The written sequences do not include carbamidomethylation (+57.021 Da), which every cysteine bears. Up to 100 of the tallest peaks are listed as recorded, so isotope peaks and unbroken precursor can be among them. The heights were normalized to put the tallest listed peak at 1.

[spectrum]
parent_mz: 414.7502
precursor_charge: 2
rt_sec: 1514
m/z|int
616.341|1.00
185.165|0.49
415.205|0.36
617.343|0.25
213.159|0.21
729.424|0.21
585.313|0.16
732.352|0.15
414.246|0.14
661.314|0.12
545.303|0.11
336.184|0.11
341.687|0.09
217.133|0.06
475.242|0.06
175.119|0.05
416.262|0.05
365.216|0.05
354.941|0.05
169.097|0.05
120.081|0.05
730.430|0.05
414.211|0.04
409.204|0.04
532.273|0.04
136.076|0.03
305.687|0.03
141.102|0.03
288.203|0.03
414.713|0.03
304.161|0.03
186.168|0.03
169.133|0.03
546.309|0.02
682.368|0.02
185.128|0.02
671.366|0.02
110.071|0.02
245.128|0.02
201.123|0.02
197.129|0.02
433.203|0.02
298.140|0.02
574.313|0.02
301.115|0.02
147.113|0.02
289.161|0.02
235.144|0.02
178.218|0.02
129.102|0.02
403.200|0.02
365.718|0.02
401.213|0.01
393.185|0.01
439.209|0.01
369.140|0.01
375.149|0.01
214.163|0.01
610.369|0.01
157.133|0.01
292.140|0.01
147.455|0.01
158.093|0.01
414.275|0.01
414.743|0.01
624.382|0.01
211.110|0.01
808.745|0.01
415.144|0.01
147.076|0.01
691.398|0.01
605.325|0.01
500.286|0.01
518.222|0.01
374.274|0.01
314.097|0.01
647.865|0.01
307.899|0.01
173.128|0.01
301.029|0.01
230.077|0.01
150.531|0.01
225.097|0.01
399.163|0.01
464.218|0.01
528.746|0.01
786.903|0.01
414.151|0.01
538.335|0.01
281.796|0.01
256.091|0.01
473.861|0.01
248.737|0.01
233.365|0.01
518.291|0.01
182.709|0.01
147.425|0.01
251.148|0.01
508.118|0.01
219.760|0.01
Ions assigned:
175.12 → y1
288.20 → y2
545.30 → y4
616.34 → y5
729.42 → y6
365.22 → y6^2
213.16 → b2
158.09 → y1-NH3
185.17 → a2
157.13 → int LA-CO
185.13 → int LA
186.17 → a2+i
214.16 → b2+i
365.72 → y6^2+i
546.31 → y4+i
617.34 → y5+i
730.43 → y6+i
Best hit: VLAEQLR 0.95
PTMs: none; Theoretical neutral mass: 827.4865 Da; Precursor mass error: -0.8 ppm; Share of listed intensity explained: 50%; Bond coverage: 5 of 6; Precursor neutral mass: 827.486 Da; Residues the ladder does not order: E4-Q5

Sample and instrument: Experimental condition: run type: standard. Ion dissociation was performed by HCD. Sample: chemically synthesised peptides.